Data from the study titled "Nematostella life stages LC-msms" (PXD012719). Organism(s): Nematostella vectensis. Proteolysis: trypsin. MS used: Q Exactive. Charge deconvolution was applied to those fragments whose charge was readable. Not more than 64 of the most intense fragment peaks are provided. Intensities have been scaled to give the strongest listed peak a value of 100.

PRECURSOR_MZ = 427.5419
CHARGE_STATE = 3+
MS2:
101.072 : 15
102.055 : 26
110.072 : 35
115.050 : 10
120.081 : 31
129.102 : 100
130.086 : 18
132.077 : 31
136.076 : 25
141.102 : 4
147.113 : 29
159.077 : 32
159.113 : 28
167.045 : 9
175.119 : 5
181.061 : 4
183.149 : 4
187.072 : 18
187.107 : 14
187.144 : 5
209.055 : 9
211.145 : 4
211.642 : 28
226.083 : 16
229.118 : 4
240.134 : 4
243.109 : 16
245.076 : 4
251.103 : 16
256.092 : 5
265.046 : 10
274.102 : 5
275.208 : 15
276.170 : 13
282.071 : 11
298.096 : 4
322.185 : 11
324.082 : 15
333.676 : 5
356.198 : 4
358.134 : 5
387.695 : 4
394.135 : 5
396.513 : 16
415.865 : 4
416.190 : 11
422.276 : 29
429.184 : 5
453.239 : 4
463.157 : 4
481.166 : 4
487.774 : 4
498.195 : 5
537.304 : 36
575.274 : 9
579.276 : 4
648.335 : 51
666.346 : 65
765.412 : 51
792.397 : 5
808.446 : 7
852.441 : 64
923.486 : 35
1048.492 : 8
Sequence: NQDASVEDFKK
Estimated confidence: 99%
Could also be: none close
Elemental formula: C54H85N15O21
Calculated monoisotopic mass: 1279.6044 Da
Precursor mass error: -0.4 ppm
Share of listed intensity explained: 72%
Bonds covered: 9 of 10
Protein: Endoplasmic reticulum chaperone BIP (NEMVEDRAFT_v1g216823, A7SSL5)
Precursor neutral mass: 1279.604 Da
Fragment matches: y1 +K at 147.11, y2 +K at 275.21, y3 +F at 422.28, y3++ at 211.64, y4 +D at 537.30, y5 +E at 666.35, y5++ at 333.68, y6 +V at 765.41, y7 +S at 852.44, y8 +A at 923.49, b2 +NQ at 243.11, b3 +D at 358.13, y1-H2O at 129.10, y1-NH3 at 130.09, y5-H2O at 648.34, y8-H2O++ at 453.24, y10-NH3++ at 575.27, b2-NH3 at 226.08, b5-H2O at 498.20, int AS at 159.08, int SV-CO at 159.11, int DA at 187.07, int SV at 187.11, int VE at 229.12, int ED at 245.08, int DAS-H2O at 256.09, int DAS at 274.10, int FK at 276.17, immonium Q at 101.07, immonium E at 102.06, immonium F at 120.08